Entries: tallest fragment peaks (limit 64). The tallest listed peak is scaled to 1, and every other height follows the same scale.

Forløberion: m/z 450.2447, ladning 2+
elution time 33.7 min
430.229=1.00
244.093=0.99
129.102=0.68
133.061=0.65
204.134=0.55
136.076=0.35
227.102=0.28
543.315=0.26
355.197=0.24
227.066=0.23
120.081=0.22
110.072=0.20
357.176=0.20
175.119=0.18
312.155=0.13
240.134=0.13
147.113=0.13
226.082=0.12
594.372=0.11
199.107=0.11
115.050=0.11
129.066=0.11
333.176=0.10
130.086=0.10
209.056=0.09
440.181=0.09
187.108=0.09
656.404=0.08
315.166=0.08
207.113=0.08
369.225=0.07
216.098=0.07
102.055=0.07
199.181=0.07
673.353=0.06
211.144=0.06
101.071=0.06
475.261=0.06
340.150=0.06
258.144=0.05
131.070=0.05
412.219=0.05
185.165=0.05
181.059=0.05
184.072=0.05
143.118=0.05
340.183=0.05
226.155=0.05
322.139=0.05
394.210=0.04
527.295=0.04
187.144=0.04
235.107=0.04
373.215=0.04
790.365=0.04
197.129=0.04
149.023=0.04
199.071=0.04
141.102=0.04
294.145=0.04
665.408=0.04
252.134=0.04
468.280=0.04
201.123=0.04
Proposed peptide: QDLLTAAPA (95%)
Mods: none | Elemental formula: C39H66N10O14 | Calculated monoisotopic mass: 898.4760 Da | Mass error: -1.3 ppm | Share of listed intensity explained: 36% | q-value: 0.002 | From protein: ADP-ribosylation factor-like protein 3 (ARL3, P36405) | Species: Homo sapiens | Precursor neutral mass: 898.475 Da | Order not shown by the fragments: Q1-D2, T5-A6, P8-A9
Peak assignments:
430.229=1.00 <y5>
244.093=0.99 <b2>
129.102=0.68 <?>
133.061=0.65 <?>
204.134=0.55 <?>
136.076=0.35 <?>
227.102=0.28 <?>
543.315=0.26 <y6>
355.197=0.24 <?>
227.066=0.23 <b2-NH3>
120.081=0.22 <?>
110.072=0.20 <?>
357.176=0.20 <b3>
175.119=0.18 <?>
312.155=0.13 <?>
240.134=0.13 <y3-H2O>
147.113=0.13 <?>
226.082=0.12 <b2-H2O>
594.372=0.11 <?>
199.107=0.11 <?>
115.050=0.11 <?>
129.066=0.11 <?>
333.176=0.10 <?>
130.086=0.10 <?>
209.056=0.09 <?>
440.181=0.09 <?>
187.108=0.09 <y2>
656.404=0.08 <y7>
315.166=0.08 <?>
207.113=0.08 <?>
369.225=0.07 <?>
216.098=0.07 <a2>
102.055=0.07 <?>
199.181=0.07 <?>
673.353=0.06 <?>
211.144=0.06 <?>
101.071=0.06 <a1>
475.261=0.06 <?>
340.150=0.06 <b3-NH3>
258.144=0.05 <y3>
131.070=0.05 <?>
412.219=0.05 <y5-H2O>
185.165=0.05 <?>
181.059=0.05 <?>
184.072=0.05 <?>
143.118=0.05 <?>
340.183=0.05 <?>
226.155=0.05 <?>
322.139=0.05 <?>
394.210=0.04 <?>
527.295=0.04 <?>
187.144=0.04 <?>
235.107=0.04 <?>
373.215=0.04 <?>
790.365=0.04 <?>
197.129=0.04 <?>
149.023=0.04 <?>
199.071=0.04 <?>
141.102=0.04 <?>
294.145=0.04 <?>
665.408=0.04 <?>
252.134=0.04 <?>
468.280=0.04 <?>
201.123=0.04 <?>

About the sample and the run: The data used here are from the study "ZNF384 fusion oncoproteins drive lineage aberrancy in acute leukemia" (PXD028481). The origin of the sample is Homo sapiens. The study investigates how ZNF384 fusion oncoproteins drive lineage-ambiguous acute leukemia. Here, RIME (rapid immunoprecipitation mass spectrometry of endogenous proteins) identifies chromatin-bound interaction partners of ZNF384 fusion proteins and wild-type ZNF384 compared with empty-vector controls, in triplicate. The protease used was trypsin. For these measurements the instrument was Q Exactive and fragmentation was done by HCD.